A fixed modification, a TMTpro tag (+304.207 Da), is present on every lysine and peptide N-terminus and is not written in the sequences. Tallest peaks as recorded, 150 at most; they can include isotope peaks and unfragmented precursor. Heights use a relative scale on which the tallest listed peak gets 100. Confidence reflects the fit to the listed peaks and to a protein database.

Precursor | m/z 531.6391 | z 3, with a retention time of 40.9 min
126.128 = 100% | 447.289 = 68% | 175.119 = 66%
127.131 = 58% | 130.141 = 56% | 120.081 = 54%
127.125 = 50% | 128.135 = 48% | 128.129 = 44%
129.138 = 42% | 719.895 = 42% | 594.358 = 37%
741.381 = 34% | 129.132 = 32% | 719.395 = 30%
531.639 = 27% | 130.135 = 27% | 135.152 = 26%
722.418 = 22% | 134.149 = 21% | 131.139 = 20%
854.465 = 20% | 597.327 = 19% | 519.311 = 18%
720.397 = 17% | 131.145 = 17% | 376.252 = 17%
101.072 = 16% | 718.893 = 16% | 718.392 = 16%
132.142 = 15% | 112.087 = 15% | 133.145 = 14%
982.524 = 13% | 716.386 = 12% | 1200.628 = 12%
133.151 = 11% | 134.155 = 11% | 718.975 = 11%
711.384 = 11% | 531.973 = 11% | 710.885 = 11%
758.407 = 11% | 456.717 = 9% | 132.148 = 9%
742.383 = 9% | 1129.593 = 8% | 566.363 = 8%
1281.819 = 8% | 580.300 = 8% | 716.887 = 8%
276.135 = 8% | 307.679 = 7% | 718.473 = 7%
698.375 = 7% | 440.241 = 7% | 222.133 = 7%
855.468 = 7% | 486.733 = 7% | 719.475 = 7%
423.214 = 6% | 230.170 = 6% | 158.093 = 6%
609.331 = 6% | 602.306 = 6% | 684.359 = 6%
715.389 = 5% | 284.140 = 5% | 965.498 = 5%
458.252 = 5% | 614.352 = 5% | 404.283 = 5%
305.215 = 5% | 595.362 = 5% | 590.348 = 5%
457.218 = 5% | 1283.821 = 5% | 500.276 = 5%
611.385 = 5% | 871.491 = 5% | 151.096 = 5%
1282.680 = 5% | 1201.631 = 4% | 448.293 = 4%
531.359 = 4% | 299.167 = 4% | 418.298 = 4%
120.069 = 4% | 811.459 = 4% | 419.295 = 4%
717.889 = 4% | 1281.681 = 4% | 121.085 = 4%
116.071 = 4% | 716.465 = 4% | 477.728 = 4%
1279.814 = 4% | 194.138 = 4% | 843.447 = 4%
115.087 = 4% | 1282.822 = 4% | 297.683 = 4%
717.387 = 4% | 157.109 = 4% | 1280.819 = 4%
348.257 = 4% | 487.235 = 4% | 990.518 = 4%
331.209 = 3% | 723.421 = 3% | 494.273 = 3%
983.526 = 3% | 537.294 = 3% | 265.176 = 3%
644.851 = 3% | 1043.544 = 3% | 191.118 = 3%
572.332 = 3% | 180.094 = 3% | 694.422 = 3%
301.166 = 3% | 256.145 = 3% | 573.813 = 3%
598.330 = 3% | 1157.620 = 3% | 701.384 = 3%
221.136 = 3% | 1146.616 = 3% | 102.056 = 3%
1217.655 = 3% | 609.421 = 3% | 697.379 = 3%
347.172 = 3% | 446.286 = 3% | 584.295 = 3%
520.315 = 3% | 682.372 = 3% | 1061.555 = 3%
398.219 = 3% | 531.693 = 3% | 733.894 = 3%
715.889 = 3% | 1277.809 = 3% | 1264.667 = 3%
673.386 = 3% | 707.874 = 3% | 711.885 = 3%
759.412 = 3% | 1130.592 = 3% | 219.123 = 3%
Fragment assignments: immonium Q 101.072 | immonium R-NH3 112.087 | immonium F 120.081 | immonium F M+1 121.085 | reporter 126.128 | reporter 127.125 | reporter 127.131 | reporter 128.129 | reporter 128.135 | reporter 129.132 | reporter 129.138 | reporter 130.135 | reporter 130.141 | reporter 131.139 | reporter 131.145 | reporter 132.142 | reporter 132.148 | reporter 133.145 | reporter 133.151 | reporter 134.149 | reporter 134.155 | reporter 135.152 | y1-H2O 157.109 | y1-NH3 158.093 | y1 175.119 | int PW-CO 256.145 | int FQ 276.135 | int PW 284.140 | y4-NH3 2+ 299.167 | tag ion 305.215 | y4 2+ 307.679 | int AFQ 347.172 | a1 348.257 | b1 376.252 | a2 419.295 | int PWR 440.241 | b2 447.289 | b2 M+1 448.293 | y8 2+ 500.276 | p 3+ 531.639 | p 3+ M+1 531.973 | a3 566.363 | y9 2+ 573.813 | b3 594.358 | b3 M+1 595.362 | y4-NH3 597.327 | y4-NH3 M+1 598.330 | y10 2+ 609.331 | y4 614.352 | y5-NH3 684.359 | a4 694.422 | y5 701.384 | b4 722.418 | b4 M+1 723.421 | y6-NH3 741.381 | y6-NH3 M+1 742.383 | y6 758.407 | y6 M+1 759.412 | y7-NH3 854.465 | y7-NH3 M+1 855.468 | y7 871.491 | y8-NH3 982.524 | y8-NH3 M+1 983.526 | y9-NH3 1129.593 | y9-NH3 M+1 1130.592 | y9 1146.616 | y10-NH3 1200.628 | y10-NH3 M+1 1201.631 | y10 1217.655
Sequences that fit: {"AAFQLGSPWRR": "confident, 99%"}
Molecular formula: C67[13C]7H114N20[15N]2O17
Calculated monoisotopic mass: 1591.8908 Da
Backbone bonds with an ion: 8 of 10
From protein: Aldehyde dehydrogenase, mitochondrial (Aldh2, P47738)
Residues: 87-97

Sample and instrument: The sample was sourced from Mus musculus. Cleaved with trypsin. Precursors were fragmented using HCD; instrument: Orbitrap Exploris 480.